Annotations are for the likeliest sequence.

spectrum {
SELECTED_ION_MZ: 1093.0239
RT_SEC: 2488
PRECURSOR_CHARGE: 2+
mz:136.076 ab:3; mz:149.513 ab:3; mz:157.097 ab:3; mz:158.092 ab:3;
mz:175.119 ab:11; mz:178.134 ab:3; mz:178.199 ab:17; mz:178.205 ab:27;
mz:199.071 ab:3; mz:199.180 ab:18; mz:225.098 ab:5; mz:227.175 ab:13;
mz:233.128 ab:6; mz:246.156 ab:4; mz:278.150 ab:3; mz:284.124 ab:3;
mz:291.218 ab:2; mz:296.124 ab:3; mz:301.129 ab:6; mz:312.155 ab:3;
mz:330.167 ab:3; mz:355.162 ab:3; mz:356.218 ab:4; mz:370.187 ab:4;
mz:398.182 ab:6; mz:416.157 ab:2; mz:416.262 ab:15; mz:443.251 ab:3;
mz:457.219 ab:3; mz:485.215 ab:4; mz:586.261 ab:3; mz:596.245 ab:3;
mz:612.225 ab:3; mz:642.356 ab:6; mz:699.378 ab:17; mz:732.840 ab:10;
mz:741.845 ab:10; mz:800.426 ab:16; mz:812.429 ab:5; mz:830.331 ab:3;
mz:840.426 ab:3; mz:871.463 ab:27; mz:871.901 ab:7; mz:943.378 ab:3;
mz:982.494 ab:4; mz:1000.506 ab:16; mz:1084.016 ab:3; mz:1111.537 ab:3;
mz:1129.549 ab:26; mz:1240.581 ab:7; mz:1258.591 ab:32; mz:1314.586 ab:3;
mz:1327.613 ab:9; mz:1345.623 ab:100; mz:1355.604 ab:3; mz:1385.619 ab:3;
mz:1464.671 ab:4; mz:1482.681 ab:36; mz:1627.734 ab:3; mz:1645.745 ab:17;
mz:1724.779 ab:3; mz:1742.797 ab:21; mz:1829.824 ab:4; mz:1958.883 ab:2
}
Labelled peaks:
- y1, 175.119
- y2, 246.156
- y4, 416.262
- y6, 642.356
- y7, 699.378
- y8, 800.426
- y9, 871.463
- y10, 1000.506
- y11, 1129.549
- y12, 1258.591
- y13, 1345.623
- y14, 1482.681
- y14²⁺, 741.845
- y15, 1645.745
- y16, 1742.797
- y16²⁺, 871.901
- y17, 1829.824
- y18, 1958.883
- b2, 227.175
- b3, 356.218
- b4, 443.251
- b7, 840.426
- b11, 1314.586
- b12, 1385.619
- y1-NH3, 158.092
- y10-H2O, 982.494
- y11-H2O, 1111.537
- y12-H2O, 1240.581
- y13-H2O, 1327.613
- y14-H2O, 1464.671
- y14-H2O²⁺, 732.840
- y15-H2O, 1627.734
- y16-H2O, 1724.779
- a2, 199.180
- a7, 812.429
- parent-H2O²⁺, 1084.016
- HS internal, 225.098
- GPE internal, 284.124
- YH internal, 301.129
- LES-H2O internal, 312.155
- LES internal, 330.167
- GPEA internal, 355.162
- PYH internal, 398.182
- SPYH internal, 485.215
- imm(Y), 136.076
Call: LLESPYHSEEEATGPEAVAR
Posterior probability: 99%
Alternative assignments: none
Molecular formula: C94H145N25O35
Calculated mass: 2184.0335 Da
Matched intensity: 84%
Organism: Mus musculus
Precursor neutral mass: 2184.033 Da
Residues the ladder does not order: P15-E16, A17-V18

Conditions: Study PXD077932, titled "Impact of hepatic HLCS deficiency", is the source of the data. The analysed material came from Mus musculus. The sample: run type: fraction series; material: liver; genotype: Hlcs floxed; time: 24 h fasted; tmt mix: eGFP-injected control and iCre-injected Hlcs liver knockout; fraction: 16. The sample was digested using trypsin. Instrument: Orbitrap Fusion Lumos (fragmentation by HCD).